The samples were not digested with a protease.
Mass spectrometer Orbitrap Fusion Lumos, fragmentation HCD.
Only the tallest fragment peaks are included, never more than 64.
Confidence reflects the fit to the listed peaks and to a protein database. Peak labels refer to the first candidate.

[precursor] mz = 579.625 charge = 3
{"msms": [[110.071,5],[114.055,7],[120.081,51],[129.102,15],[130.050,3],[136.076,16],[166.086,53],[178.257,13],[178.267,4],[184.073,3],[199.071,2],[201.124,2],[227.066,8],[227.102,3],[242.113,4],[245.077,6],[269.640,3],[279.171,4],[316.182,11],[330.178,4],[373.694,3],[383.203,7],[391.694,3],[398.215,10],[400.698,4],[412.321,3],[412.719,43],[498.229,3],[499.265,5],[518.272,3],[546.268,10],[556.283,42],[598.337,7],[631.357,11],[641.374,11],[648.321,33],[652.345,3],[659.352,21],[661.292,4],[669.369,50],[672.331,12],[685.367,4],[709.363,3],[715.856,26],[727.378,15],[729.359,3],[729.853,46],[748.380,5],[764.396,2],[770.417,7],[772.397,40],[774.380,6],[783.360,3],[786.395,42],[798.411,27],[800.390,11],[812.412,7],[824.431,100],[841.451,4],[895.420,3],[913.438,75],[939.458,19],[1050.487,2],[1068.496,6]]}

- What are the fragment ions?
  166.086 [y1 +F] | 279.171 [y2 +L] | 598.337 [y4 +RY] | 727.378 [y5 +E] | 824.431 [y6 +P] | 412.719 [y6^2+] | 939.458 [y7 +D] | 1068.496 [y8 +E] | 748.380 [y12^2+] | 812.412 [y13^2+ +Q] | 114.055 [b1 +(ac)-A] | 242.113 [b2 +Q] | 398.215 [b3 +R] | 499.265 [b4 +T] | 556.283 [b5 +G] | 669.369 [b6 +L] | 798.411 [b7 +E] | 913.438 [b8 +D] | 648.321 [b11^2+ +PER] | 729.853 [b12^2+ +Y] | 786.395 [b13^2+ +L] | 709.363 [y5-H2O] | 1050.487 [y8-H2O] | 269.640 [b5-H2O^2+] | 652.345 [b6-NH3] | 895.420 [b8-H2O] | 641.374 [a6] | 770.417 [a7] | 227.066 [internal ED-H2O] | 227.102 [internal PE] | 245.077 [internal ED] | 383.203 [internal PER] | 498.229 [internal DPER] | 546.268 [internal PERY] | 659.352 [internal PERYL] | 120.081 [imm. F] | 136.076 [imm. Y]

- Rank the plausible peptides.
  (ac)-AQRTGLEDPERYLF
Probability correct: 0.99

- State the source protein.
  Myosin-10 (MYH10, P35580), residues 2 to 15.